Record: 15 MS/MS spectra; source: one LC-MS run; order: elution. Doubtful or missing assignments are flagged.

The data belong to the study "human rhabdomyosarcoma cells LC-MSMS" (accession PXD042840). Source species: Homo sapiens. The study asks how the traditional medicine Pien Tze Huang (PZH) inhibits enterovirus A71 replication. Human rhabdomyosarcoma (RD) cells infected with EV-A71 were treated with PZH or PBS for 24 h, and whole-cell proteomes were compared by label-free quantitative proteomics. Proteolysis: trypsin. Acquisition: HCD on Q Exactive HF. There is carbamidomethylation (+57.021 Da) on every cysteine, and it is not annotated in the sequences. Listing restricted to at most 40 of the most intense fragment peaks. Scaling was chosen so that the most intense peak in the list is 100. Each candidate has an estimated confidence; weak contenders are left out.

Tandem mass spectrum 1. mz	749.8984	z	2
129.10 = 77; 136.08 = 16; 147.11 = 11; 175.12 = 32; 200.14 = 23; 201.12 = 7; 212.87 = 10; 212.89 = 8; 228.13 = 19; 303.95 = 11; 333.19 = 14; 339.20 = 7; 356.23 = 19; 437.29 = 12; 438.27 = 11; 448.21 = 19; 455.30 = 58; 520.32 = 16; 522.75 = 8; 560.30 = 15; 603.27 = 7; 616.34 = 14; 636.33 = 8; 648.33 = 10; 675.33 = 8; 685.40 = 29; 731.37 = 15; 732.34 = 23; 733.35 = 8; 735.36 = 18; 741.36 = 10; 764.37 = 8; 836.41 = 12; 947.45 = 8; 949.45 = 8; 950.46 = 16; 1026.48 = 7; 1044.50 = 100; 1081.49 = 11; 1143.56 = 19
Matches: {"NLKVPSGQN[+0.9840]ADVQK": "98%"}
Chemical formula: C63H107N19O23; Protein: N-alpha-acetyltransferase 50 (NAA50, Q9GZZ1)
Peak labels: y1-H2O at 129.10 | y1 at 147.11 | a2 at 200.14 | b2 at 228.13 | b3-NH3 at 339.20 | b3 at 356.23 | b4-H2O at 437.29 | b4-NH3 at 438.27 | b4 at 455.30 | y10(2+) at 522.75 | y5 at 560.30 | y12(2+) at 636.33 | y6 at 675.33 | y9 at 947.45 | y10-H2O at 1026.48 | y10 at 1044.50 | y11 at 1143.56

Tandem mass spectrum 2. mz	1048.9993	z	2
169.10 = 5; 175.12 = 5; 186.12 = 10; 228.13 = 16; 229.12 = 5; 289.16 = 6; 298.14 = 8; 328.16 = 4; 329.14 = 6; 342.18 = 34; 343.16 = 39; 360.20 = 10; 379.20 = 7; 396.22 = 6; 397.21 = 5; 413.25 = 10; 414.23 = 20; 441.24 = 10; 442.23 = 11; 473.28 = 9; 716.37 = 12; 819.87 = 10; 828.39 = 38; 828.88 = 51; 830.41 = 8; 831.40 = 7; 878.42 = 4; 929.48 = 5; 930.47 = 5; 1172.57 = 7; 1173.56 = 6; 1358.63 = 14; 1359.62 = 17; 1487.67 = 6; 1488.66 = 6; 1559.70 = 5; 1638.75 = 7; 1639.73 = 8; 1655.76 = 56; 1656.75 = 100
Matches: {"INNVPAEGEN[+0.9840]EVNNELANR": "45%", "INN[+0.9840]VPAEGENEVNNELANR": "20%", "INNVPAEGENEVN[+0.9840]NELANR": "15%"}
Same sequence; the site is what is uncertain.
Peak labels (best match): PA internal at 169.10 | y1 at 175.12 | b2 at 228.13 | y2 at 289.16 | PAE internal at 298.14 | NNV internal at 328.16 | b3 at 342.18 | EVN internal at 343.16 | y3 at 360.20 | VPAE internal at 397.21 | a4 at 413.25 | b4 at 441.24 | y4 at 473.28 | y6 at 716.37 | y15-H2O(2+) at 819.87 | y15(2+) at 828.88 | y7 at 830.41 | y16(2+) at 878.42 | y8 at 929.48 | y10 at 1173.56 | y12 at 1359.62 | y13 at 1488.66 | y14 at 1559.70 | y15-H2O at 1638.75 | y15-NH3 at 1639.73 | y15 at 1656.75

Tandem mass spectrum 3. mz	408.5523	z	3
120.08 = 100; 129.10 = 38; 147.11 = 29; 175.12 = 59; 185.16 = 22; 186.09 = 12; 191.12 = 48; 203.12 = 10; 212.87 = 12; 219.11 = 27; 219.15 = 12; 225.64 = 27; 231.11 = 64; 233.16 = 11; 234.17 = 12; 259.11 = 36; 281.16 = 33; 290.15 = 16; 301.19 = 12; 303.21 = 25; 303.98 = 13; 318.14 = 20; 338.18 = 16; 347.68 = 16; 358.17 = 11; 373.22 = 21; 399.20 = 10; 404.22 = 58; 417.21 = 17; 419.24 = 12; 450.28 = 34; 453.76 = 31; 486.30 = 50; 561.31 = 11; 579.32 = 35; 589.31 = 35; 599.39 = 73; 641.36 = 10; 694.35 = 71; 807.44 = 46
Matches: {"ST[-18.0106]FVLDEFKR": "55%", "S[-18.0106]TFVLDEFKR": "35%"}
Same sequence; the site is what is uncertain.
Protein: Elongation factor 1-gamma (EEF1G, P26641)
Peak labels (best match): imm(F) at 120.08 | y1 at 175.12 | T[-18.0106]F-CO internal at 203.12 | y3(2+) at 225.64 | T[-18.0106]F internal at 231.11 | y4-H2O(2+) at 281.16 | a3 at 290.15 | y2 at 303.21 | b3 at 318.14 | y5(2+) at 347.68 | b4-H2O at 399.20 | y6(2+) at 404.22 | b4 at 417.21 | y3 at 450.28 | y7(2+) at 453.76 | y4-H2O at 561.31 | y4 at 579.32 | y5 at 694.35 | y6 at 807.44

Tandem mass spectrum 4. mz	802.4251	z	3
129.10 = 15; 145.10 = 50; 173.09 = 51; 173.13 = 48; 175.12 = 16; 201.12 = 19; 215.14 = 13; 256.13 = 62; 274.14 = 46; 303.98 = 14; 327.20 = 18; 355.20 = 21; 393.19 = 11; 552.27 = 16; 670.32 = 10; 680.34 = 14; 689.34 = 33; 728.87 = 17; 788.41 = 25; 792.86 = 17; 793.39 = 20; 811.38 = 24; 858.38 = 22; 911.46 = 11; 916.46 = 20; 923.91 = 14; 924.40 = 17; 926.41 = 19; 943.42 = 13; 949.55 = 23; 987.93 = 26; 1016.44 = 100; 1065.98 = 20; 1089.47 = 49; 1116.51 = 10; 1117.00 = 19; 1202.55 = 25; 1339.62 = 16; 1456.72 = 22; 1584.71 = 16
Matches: {"ITLTGVHQVPTENVQVHFTER": "90%"}
Chemical formula: C106H169N31O33; Protein: Calcyclin-binding protein (CACYBP, Q9HB71)
Peak labels: y1 at 175.12 | b2 at 215.14 | y4 at 552.27 | y11(2+) at 680.34 | y5 at 689.34 | y12(2+) at 728.87 | y6 at 788.41 | y7 at 916.46 | b9 at 949.55 | y12 at 1456.72

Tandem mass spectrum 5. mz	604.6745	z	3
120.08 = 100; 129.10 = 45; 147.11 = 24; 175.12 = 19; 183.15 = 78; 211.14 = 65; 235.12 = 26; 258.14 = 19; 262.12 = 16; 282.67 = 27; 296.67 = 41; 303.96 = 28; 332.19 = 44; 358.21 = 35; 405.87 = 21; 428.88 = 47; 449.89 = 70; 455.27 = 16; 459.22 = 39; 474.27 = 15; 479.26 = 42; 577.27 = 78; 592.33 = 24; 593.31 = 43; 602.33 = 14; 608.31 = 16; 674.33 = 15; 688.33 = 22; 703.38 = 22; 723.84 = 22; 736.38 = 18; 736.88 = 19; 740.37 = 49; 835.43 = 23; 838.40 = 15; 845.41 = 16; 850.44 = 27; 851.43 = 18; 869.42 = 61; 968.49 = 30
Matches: {"LKVPPAIN[+0.9840]QFTQALDR": "85%"}
Chemical formula: C82H134N22O24; Protein: Large ribosomal subunit protein eL8 (RPL7A, P62424)
Peak labels: imm(F) at 120.08 | y1 at 175.12 | b4-NH3(2+) at 211.14 | y4 at 474.27 | y5 at 602.33 | y6 at 703.38 | y13(2+) at 736.38 | y13(2+) isotope at 736.88 | y7 at 850.44

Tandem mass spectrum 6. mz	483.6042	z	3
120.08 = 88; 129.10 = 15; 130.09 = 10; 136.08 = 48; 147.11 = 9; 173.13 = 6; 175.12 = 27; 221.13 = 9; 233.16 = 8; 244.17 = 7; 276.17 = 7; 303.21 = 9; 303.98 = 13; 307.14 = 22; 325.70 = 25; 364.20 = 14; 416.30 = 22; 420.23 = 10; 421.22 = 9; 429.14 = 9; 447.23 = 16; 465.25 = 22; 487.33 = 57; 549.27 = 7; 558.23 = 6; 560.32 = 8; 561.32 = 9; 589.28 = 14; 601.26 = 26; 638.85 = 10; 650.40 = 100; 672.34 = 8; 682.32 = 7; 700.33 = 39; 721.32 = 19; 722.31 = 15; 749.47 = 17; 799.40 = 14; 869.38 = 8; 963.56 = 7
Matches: {"TVT[-18.0106]AMDVVYALKR": "40%", "T[-18.0106]VTAMDVVYALKR": "40%"}
Same sequence; the site is what is uncertain.
Protein: Histone H4 (H4C1, P62805)
Peak labels (best match): imm(Y) at 136.08 | a2 at 173.13 | y1 at 175.12 | y4(2+) at 244.17 | y2 at 303.21 | y5(2+) at 325.70 | y3 at 416.30 | y4 at 487.33 | b6 at 601.26 | y5 at 650.40 | a7 at 672.34 | b7-H2O at 682.32 | b7 at 700.33 | y6 at 749.47 | b8 at 799.40 | y8 at 963.56

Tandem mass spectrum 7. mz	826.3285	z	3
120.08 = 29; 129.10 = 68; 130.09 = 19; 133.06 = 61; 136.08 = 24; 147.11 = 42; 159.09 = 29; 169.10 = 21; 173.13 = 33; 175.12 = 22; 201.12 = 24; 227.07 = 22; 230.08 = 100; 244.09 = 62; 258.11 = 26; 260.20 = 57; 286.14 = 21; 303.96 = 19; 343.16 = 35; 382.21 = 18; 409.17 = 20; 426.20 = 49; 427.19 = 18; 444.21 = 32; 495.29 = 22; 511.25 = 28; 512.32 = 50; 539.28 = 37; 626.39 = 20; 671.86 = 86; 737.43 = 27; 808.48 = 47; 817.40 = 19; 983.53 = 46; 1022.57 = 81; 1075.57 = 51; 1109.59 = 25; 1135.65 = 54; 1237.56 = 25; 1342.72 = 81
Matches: {"DNLTLWTSDSAGEECDAAEGAEN plus a sodium ion in place of a proton (+21.982 Da), site not determined": "40%"}
Peak labels: y1 at 133.06 | imm(W) at 159.09 | b2 at 230.08 | y2-H2O at 244.09 | AGE internal at 258.11 | b3 at 343.16 | b4-H2O at 426.20 | b4-NH3 at 427.19 | b4 at 444.21 | b5-H2O at 539.28

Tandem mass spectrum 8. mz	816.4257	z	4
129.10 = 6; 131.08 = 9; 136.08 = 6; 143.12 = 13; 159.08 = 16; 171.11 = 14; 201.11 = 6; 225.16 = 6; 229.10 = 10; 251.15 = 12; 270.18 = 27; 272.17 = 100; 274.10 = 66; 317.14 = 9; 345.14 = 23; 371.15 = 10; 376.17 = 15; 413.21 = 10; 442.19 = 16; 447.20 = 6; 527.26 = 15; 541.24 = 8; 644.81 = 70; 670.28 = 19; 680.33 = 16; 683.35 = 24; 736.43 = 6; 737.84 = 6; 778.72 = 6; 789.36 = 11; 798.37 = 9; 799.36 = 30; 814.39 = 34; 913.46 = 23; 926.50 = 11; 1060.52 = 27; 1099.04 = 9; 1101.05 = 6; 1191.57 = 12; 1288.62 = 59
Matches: {"AGAHLQ[+0.9840]GGAKRVIISAPSADAPMFVMGVNHEK isolated at M+2": "70%", "AGAHLQGGAKRVIISAPSADAPMFVMGVNHEK isolated at M+3": "20%"}
The extra dalton could be deamidation or an isotope peak.
Protein: Glyceraldehyde-3-phosphate dehydrogenase (GAPDH, P04406)
Peak labels (best match): y1-H2O at 129.10 | SAD internal at 274.10 | SADA internal at 345.14 | PSAD internal at 371.15 | PMF internal at 376.17 | y3 at 413.21 | PSADA internal at 442.19 | y4 at 527.26 | y11(2+) at 644.81 | y12(2+) at 680.33 | y6 at 683.35 | y13(2+) at 737.84 | y7 at 814.39 | y8 at 913.46 | y9 at 1060.52 | y10 at 1191.57 | y11 at 1288.62

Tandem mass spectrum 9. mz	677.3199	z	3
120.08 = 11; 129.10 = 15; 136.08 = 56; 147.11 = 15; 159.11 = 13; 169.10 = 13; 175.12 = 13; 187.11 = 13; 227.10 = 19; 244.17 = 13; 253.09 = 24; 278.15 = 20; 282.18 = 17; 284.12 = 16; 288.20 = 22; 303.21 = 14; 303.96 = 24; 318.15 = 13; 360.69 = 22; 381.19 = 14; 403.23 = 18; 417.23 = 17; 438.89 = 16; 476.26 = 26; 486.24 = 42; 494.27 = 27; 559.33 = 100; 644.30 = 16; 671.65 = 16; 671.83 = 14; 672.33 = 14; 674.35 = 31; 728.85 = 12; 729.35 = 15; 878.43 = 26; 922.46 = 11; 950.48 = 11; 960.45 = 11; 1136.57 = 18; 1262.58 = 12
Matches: {"VTQDELKEVFEDAAEIR plus a calcium ion in place of two protons (+37.947 Da), site not determined": "40%"}
Peak labels: imm(F) at 120.08 | y1 at 175.12 | y2 at 288.20 | y5 at 559.33 | y16(3+) at 644.30 | precursor-NH3(3+) at 671.65 | y6 at 674.35 | y12(2+) at 729.35

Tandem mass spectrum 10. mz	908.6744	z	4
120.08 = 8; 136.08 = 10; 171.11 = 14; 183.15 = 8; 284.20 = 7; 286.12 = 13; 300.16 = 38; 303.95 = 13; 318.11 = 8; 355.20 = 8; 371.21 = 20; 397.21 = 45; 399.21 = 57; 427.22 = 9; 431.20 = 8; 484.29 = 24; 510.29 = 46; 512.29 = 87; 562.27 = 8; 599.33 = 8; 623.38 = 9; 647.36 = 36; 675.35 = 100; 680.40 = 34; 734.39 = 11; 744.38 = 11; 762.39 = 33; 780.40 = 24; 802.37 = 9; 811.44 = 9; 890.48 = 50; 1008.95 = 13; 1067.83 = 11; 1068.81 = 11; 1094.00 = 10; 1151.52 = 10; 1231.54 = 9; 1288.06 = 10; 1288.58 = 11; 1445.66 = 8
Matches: {"IGEMPLTDSILCDGLTDAFHN[+0.9840]CHMGITAENVAK": "40%", "IGEMPLTDSILCDGLTDAFHNCHMGITAEN[+0.9840]VAK": "35%"}
Same sequence; the site is what is uncertain.
Peak labels (best match): imm(F) at 120.08 | b2 at 171.11 | b3 at 300.16 | b4 at 431.20 | y18(2+) at 1008.95 | y29(3+) at 1067.83 | b20(2+) at 1094.00 | b21(2+) at 1151.52 | b22(2+) at 1231.54 | y23(2+) at 1288.06 | b13 at 1445.66

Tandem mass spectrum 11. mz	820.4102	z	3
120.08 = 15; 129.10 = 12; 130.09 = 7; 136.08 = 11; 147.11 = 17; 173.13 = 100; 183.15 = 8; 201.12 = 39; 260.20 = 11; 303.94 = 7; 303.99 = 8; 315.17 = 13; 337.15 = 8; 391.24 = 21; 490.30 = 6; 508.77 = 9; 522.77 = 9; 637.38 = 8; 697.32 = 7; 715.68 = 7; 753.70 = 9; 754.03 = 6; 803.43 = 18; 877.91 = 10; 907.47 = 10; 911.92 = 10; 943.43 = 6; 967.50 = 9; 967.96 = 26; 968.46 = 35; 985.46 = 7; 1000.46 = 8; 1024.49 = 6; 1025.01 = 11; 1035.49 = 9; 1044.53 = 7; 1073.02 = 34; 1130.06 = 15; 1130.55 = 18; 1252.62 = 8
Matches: no confident match

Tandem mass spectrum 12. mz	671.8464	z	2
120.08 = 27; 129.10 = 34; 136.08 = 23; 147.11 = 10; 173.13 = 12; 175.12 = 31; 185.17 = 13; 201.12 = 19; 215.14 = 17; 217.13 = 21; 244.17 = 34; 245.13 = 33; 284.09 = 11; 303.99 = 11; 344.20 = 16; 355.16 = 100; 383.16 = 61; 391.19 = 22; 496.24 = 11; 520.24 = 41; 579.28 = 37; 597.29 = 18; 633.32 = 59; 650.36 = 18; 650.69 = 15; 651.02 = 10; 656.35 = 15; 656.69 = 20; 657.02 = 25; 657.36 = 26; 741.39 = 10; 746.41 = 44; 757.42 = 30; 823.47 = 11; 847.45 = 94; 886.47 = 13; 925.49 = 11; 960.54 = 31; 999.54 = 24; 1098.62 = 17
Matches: {"E[-18.0106]GDVLTLLESER": "50%", "EGD[-18.0106]VLTLLESER": "40%"}
Same sequence; the site is what is uncertain.
Protein: Small ribosomal subunit protein eS28 (RPS28, P62857)
Peak labels (best match): y1 at 175.12 | LT internal at 215.14 | b3 at 284.09 | a4 at 355.16 | b4 at 383.16 | y3 at 391.19 | b5 at 496.24 | y4 at 520.24 | b6-H2O at 579.28 | b6 at 597.29 | y5 at 633.32 | y6 at 746.41 | y7 at 847.45 | y8 at 960.54

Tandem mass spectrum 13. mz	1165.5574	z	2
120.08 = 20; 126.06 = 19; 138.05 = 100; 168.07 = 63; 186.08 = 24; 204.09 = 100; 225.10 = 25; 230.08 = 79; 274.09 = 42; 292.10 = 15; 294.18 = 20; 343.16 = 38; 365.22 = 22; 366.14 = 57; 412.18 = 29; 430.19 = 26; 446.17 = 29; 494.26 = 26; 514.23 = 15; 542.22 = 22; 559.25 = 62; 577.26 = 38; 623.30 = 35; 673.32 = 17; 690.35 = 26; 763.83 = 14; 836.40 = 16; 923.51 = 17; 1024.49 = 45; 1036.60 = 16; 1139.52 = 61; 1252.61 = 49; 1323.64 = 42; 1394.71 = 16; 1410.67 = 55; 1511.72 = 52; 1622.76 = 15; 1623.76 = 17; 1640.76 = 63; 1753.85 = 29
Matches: {"N[+0.9840]NLSFIETSALDSTNVEEAFK": "50%", "NN[+0.9840]LSFIETSALDSTNVEEAFK": "50%"}
Same sequence; the site is what is uncertain.
Protein: Ras-related protein Rab-11B (RAB11B, Q15907)
Peak labels (best match): imm(F) at 120.08 | b2 at 230.08 | y2 at 294.18 | b3 at 343.16 | y3 at 365.22 | b4-H2O at 412.18 | b4 at 430.19 | y4 at 494.26 | b5-H2O at 559.25 | b5 at 577.26 | y5 at 623.30 | b6-NH3 at 673.32 | b6 at 690.35 | y9 at 1024.49 | y10 at 1139.52 | y11 at 1252.61 | y12 at 1323.64 | y13 at 1410.67 | y14 at 1511.72 | y15-H2O at 1622.76 | y15-H2O isotope at 1623.76 | y15 at 1640.76 | y16 at 1753.85

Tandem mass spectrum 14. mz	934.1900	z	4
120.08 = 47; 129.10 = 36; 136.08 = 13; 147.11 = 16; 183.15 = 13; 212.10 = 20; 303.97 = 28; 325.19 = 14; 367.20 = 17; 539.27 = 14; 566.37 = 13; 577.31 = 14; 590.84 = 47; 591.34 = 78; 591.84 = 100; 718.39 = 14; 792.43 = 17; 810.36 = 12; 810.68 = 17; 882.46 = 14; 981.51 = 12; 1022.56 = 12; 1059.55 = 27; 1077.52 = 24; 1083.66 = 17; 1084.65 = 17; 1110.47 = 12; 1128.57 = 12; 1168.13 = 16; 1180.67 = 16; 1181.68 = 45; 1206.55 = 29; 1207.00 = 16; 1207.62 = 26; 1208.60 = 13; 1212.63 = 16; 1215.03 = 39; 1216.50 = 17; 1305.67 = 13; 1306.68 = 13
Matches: {"KIGYNPDTVAFVPISGWNGDNMLEPSANMPWFK plus a potassium ion in place of a proton (+37.956 Da), site not determined": "40%"}
Peak labels: imm(F) at 120.08 | y1-H2O at 129.10 | imm(Y) at 136.08 | y1 at 147.11 | y9(2+) at 539.27 | y4 at 577.31 | b10 at 1059.55 | y9 at 1077.52 | y10 at 1206.55 | y21(2+) at 1215.03 | b12 at 1305.67 | b12 isotope at 1306.68

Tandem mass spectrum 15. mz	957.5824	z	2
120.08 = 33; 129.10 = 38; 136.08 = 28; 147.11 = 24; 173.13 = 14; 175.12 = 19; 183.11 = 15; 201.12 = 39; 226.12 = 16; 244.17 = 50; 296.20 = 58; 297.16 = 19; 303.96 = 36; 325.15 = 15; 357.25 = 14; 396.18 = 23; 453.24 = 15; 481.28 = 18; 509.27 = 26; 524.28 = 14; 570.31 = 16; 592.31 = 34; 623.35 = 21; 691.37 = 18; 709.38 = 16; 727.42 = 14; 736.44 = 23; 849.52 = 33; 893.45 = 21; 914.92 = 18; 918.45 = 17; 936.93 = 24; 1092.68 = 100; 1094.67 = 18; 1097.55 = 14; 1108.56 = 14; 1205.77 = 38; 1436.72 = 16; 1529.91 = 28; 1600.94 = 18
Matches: {"VTIAQ[-17.0265]GGVLPNIQAVLLPK": "35%"}
Peak labels: y1-H2O at 129.10 | y1 at 147.11 | a2 at 173.13 | b2-H2O at 183.11 | b2 at 201.12 | y2 at 244.17 | b3-H2O at 296.20 | Q[-17.0265]GGV internal at 325.15 | y3 at 357.25 | PNIQ internal at 453.24 | PNIQA internal at 524.28 | b7-H2O at 592.31 | PNIQAV internal at 623.35 | b8-H2O at 691.37 | b8 at 709.38 | y10 at 1092.68 | y11 at 1205.77 | y15 at 1529.91 | y16 at 1600.94